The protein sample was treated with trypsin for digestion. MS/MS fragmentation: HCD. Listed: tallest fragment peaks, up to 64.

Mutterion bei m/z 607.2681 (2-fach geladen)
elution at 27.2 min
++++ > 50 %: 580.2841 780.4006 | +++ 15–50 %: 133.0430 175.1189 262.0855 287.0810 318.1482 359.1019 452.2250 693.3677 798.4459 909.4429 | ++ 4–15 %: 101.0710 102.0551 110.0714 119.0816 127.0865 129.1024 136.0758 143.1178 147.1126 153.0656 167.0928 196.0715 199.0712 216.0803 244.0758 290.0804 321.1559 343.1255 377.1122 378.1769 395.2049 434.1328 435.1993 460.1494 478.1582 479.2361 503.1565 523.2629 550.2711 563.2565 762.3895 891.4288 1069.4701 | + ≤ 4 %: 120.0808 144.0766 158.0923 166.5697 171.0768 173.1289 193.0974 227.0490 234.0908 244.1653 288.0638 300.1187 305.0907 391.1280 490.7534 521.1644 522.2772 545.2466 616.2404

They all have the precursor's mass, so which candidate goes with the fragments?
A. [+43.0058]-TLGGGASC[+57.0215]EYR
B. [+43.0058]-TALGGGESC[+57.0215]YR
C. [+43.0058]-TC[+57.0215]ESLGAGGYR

Candidate C: [+43.0058]-TC[+57.0215]ESLGAGGYR. Matching the b and y ions to the spectrum gives 2 for A, 2 for B and 12 for C.

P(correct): 99%
Identified fragments: 175.1189 -> y1; 395.2049 -> y3; 452.2250 -> y4; 523.2629 -> y5; 580.2841 -> y6; 693.3677 -> y7; 780.4006 -> y8; 909.4429 -> y9; 1069.4701 -> y10; 305.0907 -> b2; 434.1328 -> b3; 521.1644 -> b4; 158.0923 -> y1-17; 321.1559 -> y2-17; 378.1769 -> y3-17; 435.1993 -> y4-17; 563.2565 -> y6-17; 762.3895 -> y8-18; 891.4288 -> y9-18; 287.0810 -> b2-18; 503.1565 -> b4-18; 616.2404 -> b5-18; 262.0855 -> internal C[+57.0215]E-28; 290.0804 -> internal C[+57.0215]E; 359.1019 -> internal C[+57.0215]ES-18; 377.1122 -> internal C[+57.0215]ES; 102.0551 -> imm(E); 133.0430 -> imm(C(cam)); 136.0758 -> imm(Y)